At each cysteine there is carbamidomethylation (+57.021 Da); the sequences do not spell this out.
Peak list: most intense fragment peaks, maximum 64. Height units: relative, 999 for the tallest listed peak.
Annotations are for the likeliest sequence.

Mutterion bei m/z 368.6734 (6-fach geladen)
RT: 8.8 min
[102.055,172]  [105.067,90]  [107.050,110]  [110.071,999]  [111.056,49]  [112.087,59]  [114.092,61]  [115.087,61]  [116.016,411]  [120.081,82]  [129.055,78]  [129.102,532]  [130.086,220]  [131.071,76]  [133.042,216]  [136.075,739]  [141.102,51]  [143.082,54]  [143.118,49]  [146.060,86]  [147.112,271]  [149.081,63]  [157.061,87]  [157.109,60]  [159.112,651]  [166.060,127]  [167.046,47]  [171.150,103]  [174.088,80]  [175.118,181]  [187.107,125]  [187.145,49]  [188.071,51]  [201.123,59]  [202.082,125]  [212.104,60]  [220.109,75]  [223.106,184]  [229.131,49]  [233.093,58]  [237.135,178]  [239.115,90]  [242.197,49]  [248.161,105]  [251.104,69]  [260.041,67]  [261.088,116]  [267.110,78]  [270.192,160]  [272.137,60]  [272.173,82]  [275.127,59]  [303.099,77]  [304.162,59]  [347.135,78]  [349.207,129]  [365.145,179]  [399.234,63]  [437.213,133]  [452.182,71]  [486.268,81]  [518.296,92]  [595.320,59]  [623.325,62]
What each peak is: imm. E 102.055 | imm. H 110.071 | y1-H2O 129.102 | y1-NH3 130.086 | imm. C(cam) 133.042 | imm. Y 136.075 | y1 147.112 | a2 174.088 | b2 202.082 | y2 248.161 | b3-H2O 347.135 | y3 349.207 | b3 365.145 | int HEGL 437.213 | b4 452.182 | y4 486.268 | y5 623.325
Top candidate: NSYSCSVVHEGLHNHHTTK
Estimated confidence: 90%
Monoisotopic mass: 2205.9974 Da | Error: -0.3 ppm | Bond coverage: 8 of 18 | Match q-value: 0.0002 | Observed mass: 2205.997 Da

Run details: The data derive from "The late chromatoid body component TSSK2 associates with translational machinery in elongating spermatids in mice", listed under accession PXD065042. The sample was taken from Mus musculus. The sample: strain: C57BL/6; material: testis lysate; treatment: anti-TSSK2 immunoprecipitation; extract: co-immunoprecipitation on Protein G beads. The proteins underwent trypsin digestion. Precursors were fragmented using HCD; instrument: Q Exactive HF.